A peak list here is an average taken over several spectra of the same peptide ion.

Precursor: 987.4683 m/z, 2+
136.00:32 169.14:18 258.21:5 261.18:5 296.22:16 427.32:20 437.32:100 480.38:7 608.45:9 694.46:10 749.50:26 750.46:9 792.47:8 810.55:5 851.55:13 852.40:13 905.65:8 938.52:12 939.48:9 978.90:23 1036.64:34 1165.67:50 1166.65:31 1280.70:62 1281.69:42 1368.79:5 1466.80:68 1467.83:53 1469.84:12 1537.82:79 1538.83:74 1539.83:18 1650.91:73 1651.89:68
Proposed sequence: WHLAWDEWTAAYPATR
Assignment confidence: good
Molecular formula: C94H124N24O24; Share of listed intensity explained: 89%; Backbone bonds with an ion: 7 of 15; Order not shown by the fragments: W1-H2, W8-T9, A10-R16
Annotation: 437.32 b3, 1537.82 y13, 1538.83 y13 M+1, 1650.91 y14, 1466.80 y12, 1651.89 y14 M+1, 1280.70 y11, 1467.83 y12 M+1, 1165.67 y10, 1281.69 y11 M+1, 1036.64 y9, 136.00 imm(Y), 1166.65 y10 M+1, 749.50 y7, 978.90 prec-H2O++, 427.32 y4-NH3, 296.22 a2, 938.52 b7, 694.46 b5, 750.46 y7 M+1, 792.47 b6-NH3, 480.38 a4, 258.21 y2-H2O

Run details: Biological source: Zea mays. These are HCD spectra. Fragment tolerance: 0.5 m/z.